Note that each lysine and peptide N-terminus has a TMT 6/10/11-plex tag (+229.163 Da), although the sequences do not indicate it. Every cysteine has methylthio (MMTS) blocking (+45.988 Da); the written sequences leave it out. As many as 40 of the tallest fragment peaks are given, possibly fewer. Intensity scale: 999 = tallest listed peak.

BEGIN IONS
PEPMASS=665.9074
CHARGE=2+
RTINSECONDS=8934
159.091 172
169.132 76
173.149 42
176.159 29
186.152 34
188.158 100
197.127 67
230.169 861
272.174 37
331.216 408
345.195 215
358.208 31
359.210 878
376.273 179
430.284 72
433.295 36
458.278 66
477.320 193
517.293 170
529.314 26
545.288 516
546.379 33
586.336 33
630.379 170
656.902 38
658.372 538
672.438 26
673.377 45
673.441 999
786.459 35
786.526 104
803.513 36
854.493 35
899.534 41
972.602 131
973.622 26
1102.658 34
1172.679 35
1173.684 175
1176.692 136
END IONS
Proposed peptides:
- EWIPVTK	high
Modifications: only the fixed ones
Theoretical neutral mass: 1329.8062 Da
Precursor mass error: -4.5 ppm
Bonds covered: 5 of 6
Identified fragments:
- 159.091: imm W
- 169.132: int(PV-CO)
- 197.127: int(PV)
- 230.169: whole tag
- 331.216: a_1+
- 359.210: b_1+
- 376.273: y_1+
- 477.320: y_2+
- 517.293: a_2+
- 545.288: b_2+
- 630.379: a_3+
- 656.902: parent-H2O++
- 658.372: b_3+
- 673.441: y_4+
- 786.526: y_5+
- 854.493: b_5+
- 972.602: y_6+

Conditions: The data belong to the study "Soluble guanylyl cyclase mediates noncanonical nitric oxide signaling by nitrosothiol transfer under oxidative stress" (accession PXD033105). The study's record names Mus musculus and Rattus norvegicus. Peptides were generated by digestion with trypsin. Mass spectrometer used: Q Exactive HF.